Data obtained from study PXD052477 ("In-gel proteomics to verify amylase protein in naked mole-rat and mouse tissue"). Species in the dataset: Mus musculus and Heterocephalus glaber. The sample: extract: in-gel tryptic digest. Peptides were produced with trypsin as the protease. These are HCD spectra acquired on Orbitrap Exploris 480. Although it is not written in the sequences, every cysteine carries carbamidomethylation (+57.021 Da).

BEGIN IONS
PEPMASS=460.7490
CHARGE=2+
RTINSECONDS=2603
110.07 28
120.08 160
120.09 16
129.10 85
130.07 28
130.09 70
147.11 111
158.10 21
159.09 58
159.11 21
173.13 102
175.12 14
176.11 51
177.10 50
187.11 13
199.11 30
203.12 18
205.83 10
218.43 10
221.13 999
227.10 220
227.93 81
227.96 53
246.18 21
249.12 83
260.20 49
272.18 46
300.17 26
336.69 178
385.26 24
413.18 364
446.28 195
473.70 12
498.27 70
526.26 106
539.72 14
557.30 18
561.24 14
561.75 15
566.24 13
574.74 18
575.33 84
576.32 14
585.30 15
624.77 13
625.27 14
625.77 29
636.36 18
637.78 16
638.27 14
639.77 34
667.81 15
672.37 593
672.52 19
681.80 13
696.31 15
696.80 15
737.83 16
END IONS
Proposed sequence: TFPEWLK (confidence 95%)
Elemental formula: C46H65N9O11
Theoretical neutral mass: 919.4804 Da
Mass error: +3.4 ppm
Share of listed intensity explained: 76%
Bond coverage: 4 of 6
Protein match: Carboxymethylenebutenolidase homolog (Cmbl, G5B709)
Organism: Heterocephalus glaber
Stretches of unproven order: T1-F2, P3-E4
Marked peaks: 120.08 -> immonium F, 129.10 -> y1-H2O, 130.09 -> y1-NH3, 147.11 -> y1, 159.09 -> immonium W, 199.11 -> int(PE-CO), 221.13 -> a2, 227.10 -> int(PE), 249.12 -> b2, 260.20 -> y2, 272.18 -> int(WL-CO), 300.17 -> int(WL), 336.69 -> y5(2+), 413.18 -> int(PEW), 446.28 -> y3, 526.26 -> int(PEWL), 557.30 -> y4-H2O, 672.37 -> y5